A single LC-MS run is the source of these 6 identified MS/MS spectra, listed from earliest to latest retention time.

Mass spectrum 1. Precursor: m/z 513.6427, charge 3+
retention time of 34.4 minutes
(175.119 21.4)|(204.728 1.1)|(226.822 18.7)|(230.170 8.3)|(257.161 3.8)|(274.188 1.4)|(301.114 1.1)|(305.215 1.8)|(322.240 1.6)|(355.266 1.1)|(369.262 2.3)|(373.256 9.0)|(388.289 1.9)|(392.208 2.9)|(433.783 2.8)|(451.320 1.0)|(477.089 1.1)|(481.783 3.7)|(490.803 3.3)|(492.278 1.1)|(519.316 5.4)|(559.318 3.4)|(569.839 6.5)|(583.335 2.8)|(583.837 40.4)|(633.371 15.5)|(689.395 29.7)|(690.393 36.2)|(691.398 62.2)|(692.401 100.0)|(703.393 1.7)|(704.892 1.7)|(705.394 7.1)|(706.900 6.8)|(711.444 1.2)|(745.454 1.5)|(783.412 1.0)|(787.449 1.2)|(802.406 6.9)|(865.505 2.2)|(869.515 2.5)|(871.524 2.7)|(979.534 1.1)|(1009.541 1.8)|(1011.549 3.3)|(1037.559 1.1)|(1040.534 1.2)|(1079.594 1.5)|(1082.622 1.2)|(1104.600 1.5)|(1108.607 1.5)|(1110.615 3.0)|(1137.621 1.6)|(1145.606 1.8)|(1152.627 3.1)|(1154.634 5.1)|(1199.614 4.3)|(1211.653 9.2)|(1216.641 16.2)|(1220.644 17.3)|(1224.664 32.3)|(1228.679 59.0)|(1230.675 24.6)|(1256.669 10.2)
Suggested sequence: (+304.21)-K(+304.21)ENGEVVR
Confidence: confident
Matched peaks:
(175.119 21.4) <y1>|(204.728 1.1) <unassigned>|(226.822 18.7) <unassigned>|(230.170 8.3) <unassigned>|(257.161 3.8) <y2-NH3>|(274.188 1.4) <y2>|(301.114 1.1) <unassigned>|(305.215 1.8) <whole tag>|(322.240 1.6) <unassigned>|(355.266 1.1) <unassigned>|(369.262 2.3) <b1(2+)>|(373.256 9.0) <y3>|(388.289 1.9) <unassigned>|(392.208 2.9) <unassigned>|(433.783 2.8) <b2(2+)>|(451.320 1.0) <unassigned>|(477.089 1.1) <unassigned>|(481.783 3.7) <unassigned>|(490.803 3.3) <b3(2+)>|(492.278 1.1) <unassigned>|(519.316 5.4) <b4(2+)>|(559.318 3.4) <y5>|(569.839 6.5) <unassigned>|(583.335 2.8) <unassigned>|(583.837 40.4) <b5(2+)>|(633.371 15.5) <b6(2+)>|(689.395 29.7) <unassigned>|(690.393 36.2) <unassigned>|(691.398 62.2) <unassigned>|(692.401 100.0) <unassigned>|(703.393 1.7) <unassigned>|(704.892 1.7) <unassigned>|(705.394 7.1) <unassigned>|(706.900 6.8) <unassigned>|(711.444 1.2) <unassigned>|(745.454 1.5) <unassigned>|(783.412 1.0) <unassigned>|(787.449 1.2) <unassigned>|(802.406 6.9) <y7>|(865.505 2.2) <unassigned>|(869.515 2.5) <unassigned>|(871.524 2.7) <unassigned>|(979.534 1.1) <unassigned>|(1009.541 1.8) <unassigned>|(1011.549 3.3) <unassigned>|(1037.559 1.1) <unassigned>|(1040.534 1.2) <unassigned>|(1079.594 1.5) <unassigned>|(1082.622 1.2) <unassigned>|(1104.600 1.5) <unassigned>|(1108.607 1.5) <unassigned>|(1110.615 3.0) <unassigned>|(1137.621 1.6) <unassigned>|(1145.606 1.8) <unassigned>|(1152.627 3.1) <unassigned>|(1154.634 5.1) <unassigned>|(1199.614 4.3) <unassigned>|(1211.653 9.2) <unassigned>|(1216.641 16.2) <unassigned>|(1220.644 17.3) <unassigned>|(1224.664 32.3) <unassigned>|(1228.679 59.0) <unassigned>|(1230.675 24.6) <unassigned>|(1256.669 10.2) <unassigned>

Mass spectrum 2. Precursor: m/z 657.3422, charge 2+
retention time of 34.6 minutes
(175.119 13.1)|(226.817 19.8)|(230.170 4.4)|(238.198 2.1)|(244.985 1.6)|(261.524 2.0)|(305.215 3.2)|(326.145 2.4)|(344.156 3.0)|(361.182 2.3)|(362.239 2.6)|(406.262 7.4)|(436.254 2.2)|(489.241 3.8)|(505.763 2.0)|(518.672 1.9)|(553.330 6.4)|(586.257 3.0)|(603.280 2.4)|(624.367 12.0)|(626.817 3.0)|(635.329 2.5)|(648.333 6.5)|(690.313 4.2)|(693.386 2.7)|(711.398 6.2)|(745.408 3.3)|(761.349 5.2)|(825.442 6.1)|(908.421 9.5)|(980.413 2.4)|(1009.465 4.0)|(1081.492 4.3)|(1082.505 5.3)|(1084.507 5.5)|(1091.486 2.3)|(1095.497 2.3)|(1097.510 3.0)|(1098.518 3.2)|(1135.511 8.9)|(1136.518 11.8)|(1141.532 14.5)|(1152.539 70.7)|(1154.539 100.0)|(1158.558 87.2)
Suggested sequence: (+304.21)-TFASNQGER
Confidence: confident
Matched peaks:
(175.119 13.1) <y1>|(226.817 19.8) <unassigned>|(230.170 4.4) <unassigned>|(238.198 2.1) <unassigned>|(244.985 1.6) <unassigned>|(261.524 2.0) <unassigned>|(305.215 3.2) <whole tag>|(326.145 2.4) <unassigned>|(344.156 3.0) <y3-NH3>|(361.182 2.3) <y3>|(362.239 2.6) <unassigned>|(406.262 7.4) <b1>|(436.254 2.2) <unassigned>|(489.241 3.8) <y4>|(505.763 2.0) <unassigned>|(518.672 1.9) <unassigned>|(553.330 6.4) <b2>|(586.257 3.0) <y5-NH3>|(603.280 2.4) <y5>|(624.367 12.0) <b3>|(626.817 3.0) <unassigned>|(635.329 2.5) <unassigned>|(648.333 6.5) <p-H2O(2+)>|(690.313 4.2) <y6>|(693.386 2.7) <b4-H2O>|(711.398 6.2) <b4>|(745.408 3.3) <unassigned>|(761.349 5.2) <y7>|(825.442 6.1) <b5>|(908.421 9.5) <y8>|(980.413 2.4) <unassigned>|(1009.465 4.0) <unassigned>|(1081.492 4.3) <unassigned>|(1082.505 5.3) <unassigned>|(1084.507 5.5) <unassigned>|(1091.486 2.3) <unassigned>|(1095.497 2.3) <unassigned>|(1097.510 3.0) <unassigned>|(1098.518 3.2) <unassigned>|(1135.511 8.9) <unassigned>|(1136.518 11.8) <unassigned>|(1141.532 14.5) <unassigned>|(1152.539 70.7) <unassigned>|(1154.539 100.0) <unassigned>|(1158.558 87.2) <unassigned>

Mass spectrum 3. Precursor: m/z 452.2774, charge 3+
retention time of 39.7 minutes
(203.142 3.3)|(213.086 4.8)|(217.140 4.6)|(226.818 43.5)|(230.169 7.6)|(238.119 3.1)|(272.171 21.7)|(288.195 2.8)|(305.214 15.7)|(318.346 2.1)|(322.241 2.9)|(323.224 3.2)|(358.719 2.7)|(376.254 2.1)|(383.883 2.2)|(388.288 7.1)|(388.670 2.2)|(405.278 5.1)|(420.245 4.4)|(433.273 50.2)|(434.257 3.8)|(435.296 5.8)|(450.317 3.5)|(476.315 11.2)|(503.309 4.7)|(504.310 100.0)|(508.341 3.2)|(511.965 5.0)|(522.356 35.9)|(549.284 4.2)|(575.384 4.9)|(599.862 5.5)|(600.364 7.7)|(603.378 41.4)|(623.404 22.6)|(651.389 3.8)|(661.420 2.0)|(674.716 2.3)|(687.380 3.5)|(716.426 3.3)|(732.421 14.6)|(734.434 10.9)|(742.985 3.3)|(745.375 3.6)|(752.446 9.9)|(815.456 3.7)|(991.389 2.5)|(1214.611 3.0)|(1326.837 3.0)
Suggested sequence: (+304.21)-QAVETAK(+304.21)
Confidence: fairly confident
Matched peaks:
(203.142 3.3) <unassigned>|(213.086 4.8) <unassigned>|(217.140 4.6) <unassigned>|(226.818 43.5) <unassigned>|(230.169 7.6) <unassigned>|(238.119 3.1) <unassigned>|(272.171 21.7) <unassigned>|(288.195 2.8) <unassigned>|(305.214 15.7) <whole tag>|(318.346 2.1) <unassigned>|(322.241 2.9) <unassigned>|(323.224 3.2) <unassigned>|(358.719 2.7) <unassigned>|(376.254 2.1) <unassigned>|(383.883 2.2) <unassigned>|(388.288 7.1) <unassigned>|(388.670 2.2) <unassigned>|(405.278 5.1) <a1>|(420.245 4.4) <unassigned>|(433.273 50.2) <b1>|(434.257 3.8) <unassigned>|(435.296 5.8) <unassigned>|(450.317 3.5) <unassigned>|(476.315 11.2) <a2>|(503.309 4.7) <unassigned>|(504.310 100.0) <b2>|(508.341 3.2) <unassigned>|(511.965 5.0) <unassigned>|(522.356 35.9) <y2>|(549.284 4.2) <unassigned>|(575.384 4.9) <a3>|(599.862 5.5) <unassigned>|(600.364 7.7) <unassigned>|(603.378 41.4) <b3>|(623.404 22.6) <y3>|(651.389 3.8) <unassigned>|(661.420 2.0) <unassigned>|(674.716 2.3) <unassigned>|(687.380 3.5) <unassigned>|(716.426 3.3) <unassigned>|(732.421 14.6) <b4>|(734.434 10.9) <y4-H2O>|(742.985 3.3) <unassigned>|(745.375 3.6) <unassigned>|(752.446 9.9) <y4>|(815.456 3.7) <b5-H2O>|(991.389 2.5) <unassigned>|(1214.611 3.0) <unassigned>|(1326.837 3.0) <unassigned>

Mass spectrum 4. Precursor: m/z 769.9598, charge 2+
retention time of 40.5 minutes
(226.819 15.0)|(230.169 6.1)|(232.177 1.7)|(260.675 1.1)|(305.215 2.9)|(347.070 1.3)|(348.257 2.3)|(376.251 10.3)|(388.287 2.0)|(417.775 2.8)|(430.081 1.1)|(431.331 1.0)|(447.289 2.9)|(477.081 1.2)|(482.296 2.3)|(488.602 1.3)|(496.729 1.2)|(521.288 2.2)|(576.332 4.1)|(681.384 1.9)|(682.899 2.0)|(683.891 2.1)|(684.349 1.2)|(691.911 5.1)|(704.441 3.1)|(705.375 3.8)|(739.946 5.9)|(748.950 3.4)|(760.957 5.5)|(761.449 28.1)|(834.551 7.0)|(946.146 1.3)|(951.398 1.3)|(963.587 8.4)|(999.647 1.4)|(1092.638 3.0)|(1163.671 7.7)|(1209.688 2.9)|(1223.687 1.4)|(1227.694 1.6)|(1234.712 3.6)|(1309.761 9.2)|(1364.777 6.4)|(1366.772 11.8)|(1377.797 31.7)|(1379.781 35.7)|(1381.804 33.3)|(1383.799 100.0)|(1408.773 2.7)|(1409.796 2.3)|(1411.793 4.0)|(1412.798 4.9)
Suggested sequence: (+304.21)-AAEELNK(+304.21)R
Confidence: confident
Matched peaks:
(226.819 15.0) <unassigned>|(230.169 6.1) <unassigned>|(232.177 1.7) <unassigned>|(260.675 1.1) <unassigned>|(305.215 2.9) <whole tag>|(347.070 1.3) <unassigned>|(348.257 2.3) <a1>|(376.251 10.3) <b1>|(388.287 2.0) <unassigned>|(417.775 2.8) <y4(2+)>|(430.081 1.1) <unassigned>|(431.331 1.0) <unassigned>|(447.289 2.9) <b2>|(477.081 1.2) <unassigned>|(482.296 2.3) <y5(2+)>|(488.602 1.3) <unassigned>|(496.729 1.2) <unassigned>|(521.288 2.2) <unassigned>|(576.332 4.1) <b3>|(681.384 1.9) <unassigned>|(682.899 2.0) <b7(2+)>|(683.891 2.1) <unassigned>|(684.349 1.2) <unassigned>|(691.911 5.1) <unassigned>|(704.441 3.1) <y3-NH3>|(705.375 3.8) <b4>|(739.946 5.9) <unassigned>|(748.950 3.4) <unassigned>|(760.957 5.5) <p-H2O(2+)>|(761.449 28.1) <p-NH3(2+)>|(834.551 7.0) <y4>|(946.146 1.3) <unassigned>|(951.398 1.3) <unassigned>|(963.587 8.4) <y5>|(999.647 1.4) <unassigned>|(1092.638 3.0) <y6>|(1163.671 7.7) <y7>|(1209.688 2.9) <unassigned>|(1223.687 1.4) <unassigned>|(1227.694 1.6) <unassigned>|(1234.712 3.6) <unassigned>|(1309.761 9.2) <unassigned>|(1364.777 6.4) <b7>|(1366.772 11.8) <unassigned>|(1377.797 31.7) <unassigned>|(1379.781 35.7) <unassigned>|(1381.804 33.3) <unassigned>|(1383.799 100.0) <unassigned>|(1408.773 2.7) <unassigned>|(1409.796 2.3) <unassigned>|(1411.793 4.0) <unassigned>|(1412.798 4.9) <unassigned>

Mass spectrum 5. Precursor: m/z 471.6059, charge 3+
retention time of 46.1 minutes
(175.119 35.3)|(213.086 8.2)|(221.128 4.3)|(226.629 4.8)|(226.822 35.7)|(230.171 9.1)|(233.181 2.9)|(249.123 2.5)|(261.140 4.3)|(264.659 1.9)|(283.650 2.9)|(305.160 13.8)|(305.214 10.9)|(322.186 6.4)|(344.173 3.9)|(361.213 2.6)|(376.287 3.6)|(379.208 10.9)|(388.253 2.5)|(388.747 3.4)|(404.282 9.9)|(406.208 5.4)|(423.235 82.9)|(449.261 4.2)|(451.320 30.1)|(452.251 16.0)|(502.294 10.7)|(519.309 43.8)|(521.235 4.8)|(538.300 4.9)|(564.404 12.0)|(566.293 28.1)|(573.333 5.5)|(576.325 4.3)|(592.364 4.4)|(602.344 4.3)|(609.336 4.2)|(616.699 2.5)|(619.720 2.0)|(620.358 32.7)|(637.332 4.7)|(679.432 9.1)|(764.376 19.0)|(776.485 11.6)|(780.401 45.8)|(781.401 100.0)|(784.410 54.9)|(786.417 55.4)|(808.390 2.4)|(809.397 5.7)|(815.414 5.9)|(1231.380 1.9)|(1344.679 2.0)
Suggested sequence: (+304.21)-M(+15.99)NAPDIK(+304.21)
Confidence: confident
Matched peaks:
(175.119 35.3) <unassigned>|(213.086 8.2) <unassigned>|(221.128 4.3) <unassigned>|(226.629 4.8) <unassigned>|(226.822 35.7) <unassigned>|(230.171 9.1) <unassigned>|(233.181 2.9) <unassigned>|(249.123 2.5) <unassigned>|(261.140 4.3) <unassigned>|(264.659 1.9) <unassigned>|(283.650 2.9) <unassigned>|(305.160 13.8) <unassigned>|(305.214 10.9) <whole tag>|(322.186 6.4) <unassigned>|(344.173 3.9) <unassigned>|(361.213 2.6) <unassigned>|(376.287 3.6) <unassigned>|(379.208 10.9) <unassigned>|(388.253 2.5) <unassigned>|(388.747 3.4) <y4(2+)>|(404.282 9.9) <unassigned>|(406.208 5.4) <unassigned>|(423.235 82.9) <unassigned>|(449.261 4.2) <unassigned>|(451.320 30.1) <y1>|(452.251 16.0) <b1>|(502.294 10.7) <b2-CH4SO>|(519.309 43.8) <unassigned>|(521.235 4.8) <unassigned>|(538.300 4.9) <a2>|(564.404 12.0) <y2>|(566.293 28.1) <b2>|(573.333 5.5) <b3-CH4SO>|(576.325 4.3) <unassigned>|(592.364 4.4) <unassigned>|(602.344 4.3) <unassigned>|(609.336 4.2) <a3>|(616.699 2.5) <unassigned>|(619.720 2.0) <unassigned>|(620.358 32.7) <unassigned>|(637.332 4.7) <b3>|(679.432 9.1) <y3>|(764.376 19.0) <unassigned>|(776.485 11.6) <y4>|(780.401 45.8) <unassigned>|(781.401 100.0) <unassigned>|(784.410 54.9) <unassigned>|(786.417 55.4) <unassigned>|(808.390 2.4) <unassigned>|(809.397 5.7) <unassigned>|(815.414 5.9) <unassigned>|(1231.380 1.9) <unassigned>|(1344.679 2.0) <unassigned>

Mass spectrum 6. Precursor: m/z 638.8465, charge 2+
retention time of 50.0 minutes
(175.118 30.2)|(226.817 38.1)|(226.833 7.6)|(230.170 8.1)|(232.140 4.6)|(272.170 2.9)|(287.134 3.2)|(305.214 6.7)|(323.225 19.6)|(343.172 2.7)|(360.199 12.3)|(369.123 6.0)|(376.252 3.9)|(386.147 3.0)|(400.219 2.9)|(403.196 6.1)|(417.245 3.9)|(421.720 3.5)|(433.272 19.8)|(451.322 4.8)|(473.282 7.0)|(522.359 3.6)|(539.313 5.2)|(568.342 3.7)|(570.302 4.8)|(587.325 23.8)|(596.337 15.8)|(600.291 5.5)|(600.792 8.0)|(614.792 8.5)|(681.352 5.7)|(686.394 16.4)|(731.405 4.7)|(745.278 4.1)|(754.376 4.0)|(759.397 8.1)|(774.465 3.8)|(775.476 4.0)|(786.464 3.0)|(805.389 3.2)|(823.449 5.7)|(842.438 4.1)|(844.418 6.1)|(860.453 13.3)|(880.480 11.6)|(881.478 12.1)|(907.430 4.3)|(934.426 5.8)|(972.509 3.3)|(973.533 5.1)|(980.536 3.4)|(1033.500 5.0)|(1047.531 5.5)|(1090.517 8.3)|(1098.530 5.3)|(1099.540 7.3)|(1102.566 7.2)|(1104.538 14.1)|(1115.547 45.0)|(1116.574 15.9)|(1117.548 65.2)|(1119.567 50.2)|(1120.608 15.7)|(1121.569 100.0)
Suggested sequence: (+304.21)-QYYTLER
Confidence: confident
Matched peaks:
(175.118 30.2) <y1>|(226.817 38.1) <unassigned>|(226.833 7.6) <unassigned>|(230.170 8.1) <unassigned>|(232.140 4.6) <unassigned>|(272.170 2.9) <unassigned>|(287.134 3.2) <y2-NH3>|(305.214 6.7) <whole tag>|(323.225 19.6) <unassigned>|(343.172 2.7) <unassigned>|(360.199 12.3) <unassigned>|(369.123 6.0) <unassigned>|(376.252 3.9) <unassigned>|(386.147 3.0) <unassigned>|(400.219 2.9) <y3-NH3>|(403.196 6.1) <unassigned>|(417.245 3.9) <y3>|(421.720 3.5) <unassigned>|(433.272 19.8) <b1>|(451.322 4.8) <unassigned>|(473.282 7.0) <unassigned>|(522.359 3.6) <unassigned>|(539.313 5.2) <unassigned>|(568.342 3.7) <a2>|(570.302 4.8) <unassigned>|(587.325 23.8) <unassigned>|(596.337 15.8) <b2>|(600.291 5.5) <unassigned>|(600.792 8.0) <unassigned>|(614.792 8.5) <unassigned>|(681.352 5.7) <y5>|(686.394 16.4) <unassigned>|(731.405 4.7) <a3>|(745.278 4.1) <unassigned>|(754.376 4.0) <unassigned>|(759.397 8.1) <b3>|(774.465 3.8) <unassigned>|(775.476 4.0) <unassigned>|(786.464 3.0) <unassigned>|(805.389 3.2) <unassigned>|(823.449 5.7) <unassigned>|(842.438 4.1) <b4-H2O>|(844.418 6.1) <y6>|(860.453 13.3) <b4>|(880.480 11.6) <unassigned>|(881.478 12.1) <unassigned>|(907.430 4.3) <unassigned>|(934.426 5.8) <unassigned>|(972.509 3.3) <unassigned>|(973.533 5.1) <b5>|(980.536 3.4) <unassigned>|(1033.500 5.0) <unassigned>|(1047.531 5.5) <unassigned>|(1090.517 8.3) <unassigned>|(1098.530 5.3) <unassigned>|(1099.540 7.3) <unassigned>|(1102.566 7.2) <b6>|(1104.538 14.1) <unassigned>|(1115.547 45.0) <unassigned>|(1116.574 15.9) <unassigned>|(1117.548 65.2) <unassigned>|(1119.567 50.2) <unassigned>|(1120.608 15.7) <unassigned>|(1121.569 100.0) <unassigned>

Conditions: Digestion of the proteins employed trypsin. The instrument used was Orbitrap Fusion Lumos.